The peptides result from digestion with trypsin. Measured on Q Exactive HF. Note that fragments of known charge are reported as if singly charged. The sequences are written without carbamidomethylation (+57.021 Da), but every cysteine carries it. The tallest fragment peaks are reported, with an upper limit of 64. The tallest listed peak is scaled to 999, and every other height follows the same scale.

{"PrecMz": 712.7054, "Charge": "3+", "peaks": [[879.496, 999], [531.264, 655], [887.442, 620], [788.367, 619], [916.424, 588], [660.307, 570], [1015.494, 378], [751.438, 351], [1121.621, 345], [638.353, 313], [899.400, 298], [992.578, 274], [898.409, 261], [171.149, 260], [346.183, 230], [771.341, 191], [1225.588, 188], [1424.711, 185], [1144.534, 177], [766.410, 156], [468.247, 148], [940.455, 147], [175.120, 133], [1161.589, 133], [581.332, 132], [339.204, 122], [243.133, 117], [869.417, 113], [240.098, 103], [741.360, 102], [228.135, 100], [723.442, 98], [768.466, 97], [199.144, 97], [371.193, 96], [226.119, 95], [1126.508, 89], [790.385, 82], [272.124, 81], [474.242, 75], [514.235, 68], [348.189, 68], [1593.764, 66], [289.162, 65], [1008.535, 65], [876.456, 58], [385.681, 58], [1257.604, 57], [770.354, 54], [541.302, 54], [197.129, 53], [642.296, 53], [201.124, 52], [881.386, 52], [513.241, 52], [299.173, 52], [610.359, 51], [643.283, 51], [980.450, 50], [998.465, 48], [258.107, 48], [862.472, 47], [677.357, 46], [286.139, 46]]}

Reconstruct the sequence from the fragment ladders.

From precursor m/z 712.7054 and charge 3+, the neutral mass comes to 2135.094 Da.

With water plus a proton (19.018) as the starting point, the y ladder from the C-terminus reads:
y1 175.120: +156.102 = R
y2 289.162: +114.042 = N
y3 346.183: +57.021 = G
y4 474.242: +128.059 = Q
y5 531.264: +57.022 = G
y6 660.307: +129.043 = E
y7 788.367: +128.060 = Q
y8 916.424: +128.057 = Q
y9 1015.494: +99.070 = V
y10 1144.534: +129.040 = E
How far from the last y ion to MH+? 991.57 = an unread stretch

We read the b series from the N-terminus, starting from a proton (1.007):
b 339.204: +338.197 = an unread stretch
b 581.332: +242.128 = a gap, perhaps E + L/I, or K + N
b 638.353: +57.021 = G
b 751.438: +113.085 = L/I
b 879.496: +128.058 = Q
b 992.578: +113.082 = L/I
b 1121.621: +129.043 = E

Sequence with mass gaps: [338.197 Da][242.128 Da]GLQLEVQQEGQGNR. Read L as L or I.

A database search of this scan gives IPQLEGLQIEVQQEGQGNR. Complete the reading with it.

IPQ weighs 338.195, for the gap of 338.197.
LE weighs 242.127, for the gap of 242.128.
Peptide mass: 2135.097 Da (calculated).

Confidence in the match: near certain
Peak assignments: y1 at 175.120; y2 at 289.162; y3 at 346.183; y4 at 474.242; y5 at 531.264; y6 at 660.307; y7 at 788.367; y8 at 916.424; y9 at 1015.494; y10 at 1144.534; b3 at 339.204; b5 at 581.332; b6 at 638.353; b7 at 751.438; b8 at 879.496; b9 at 992.578; b10 at 1121.621; y5-NH3 at 514.235; y6-H2O at 642.296; y6-NH3 at 643.283; y7-H2O at 770.354; y7-NH3 at 771.341; y7-H2O^2 at 385.681; y8-H2O at 898.409; y8-NH3 at 899.400; y9-NH3 at 998.465; b8-NH3 at 862.472; a6 at 610.359; a7 at 723.442; internal PQ at 226.119; internal VQ at 228.135; internal QE-H2O at 240.098; internal LE at 243.133; internal QE at 258.107; internal GLQ at 299.173; internal QLE at 371.193; internal PQLE at 468.247